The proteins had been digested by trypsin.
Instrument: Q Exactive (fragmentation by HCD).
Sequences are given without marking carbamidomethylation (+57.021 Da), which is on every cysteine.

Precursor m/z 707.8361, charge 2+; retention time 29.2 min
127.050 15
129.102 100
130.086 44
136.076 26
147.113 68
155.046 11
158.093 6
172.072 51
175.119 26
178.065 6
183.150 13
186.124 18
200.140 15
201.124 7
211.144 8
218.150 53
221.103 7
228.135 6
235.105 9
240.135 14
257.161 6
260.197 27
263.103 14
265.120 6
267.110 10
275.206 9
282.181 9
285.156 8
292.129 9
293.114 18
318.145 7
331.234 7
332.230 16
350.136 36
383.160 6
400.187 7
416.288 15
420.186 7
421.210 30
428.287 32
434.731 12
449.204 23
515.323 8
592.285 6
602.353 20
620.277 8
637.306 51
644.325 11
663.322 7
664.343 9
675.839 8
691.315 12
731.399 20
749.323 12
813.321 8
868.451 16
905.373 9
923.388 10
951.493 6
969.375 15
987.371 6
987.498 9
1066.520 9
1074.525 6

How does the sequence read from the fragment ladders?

The 2+ precursor ion, m/z 707.8361, has neutral mass 1413.658 Da.

y ions, from the C-terminus, starting at water plus a proton (19.018):
y1 147.113: +128.095 = K
y2 218.150: +71.037 = A
y3 331.234: +113.084 = L/I
y4 428.287: +97.053 = P
y5 515.323: +87.036 = S
y6 602.353: +87.030 = S
y7 731.399: +129.046 = E
y8 868.451: +137.052 = H
From the end of the y ladder to the whole peptide (MH+): 546.21 = a stretch that the mass alone does not identify

b ions, from the N-terminus, starting at a proton (1.007):
b2 172.072: +171.065 = a mass that would fit G + N
b3 285.156: +113.084 = L/I
b4 400.187: +115.031 = D
b? 813.321: +413.134 = a stretch that the mass alone does not identify

Between the cleavages of b 400.187 and y 868.451, by the precursor mass: 147.03 = M(+15.99)

Sequence with mass gaps: [171.065 Da]LDM[+15.9949]HESSPLAK. Read L as L or I.

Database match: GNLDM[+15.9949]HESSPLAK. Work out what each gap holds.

Gap 171.065 -> GN (171.064)
Calculated mass 1413.656 Da; observed 1413.658 Da.

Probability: 0.99
Ion assignments: y1-H2O = 129.102 | y1-NH3 = 130.086 | y1 = 147.113 | b2-NH3 = 155.046 | b2 = 172.072 | y2-H2O = 200.140 | y2-NH3 = 201.124 | y2 = 218.150 | a3 = 257.161 | int(PLA) = 282.181 | b3 = 285.156 | y3 = 331.234 | b4-NH3 = 383.160 | b4 = 400.187 | y4 = 428.287 | y8²⁺ = 434.731 | y5 = 515.323 | y6 = 602.353 | b6-CH4SO = 620.277 | prec-CH4SO²⁺ = 675.839 | y7 = 731.399 | b7-CH4SO = 749.323 | b7 = 813.321 | y8 = 868.451 | b9-CH4SO = 923.388 | y9-CH4SO = 951.493 | b9-H2O = 969.375 | y10-CH4SO = 1066.520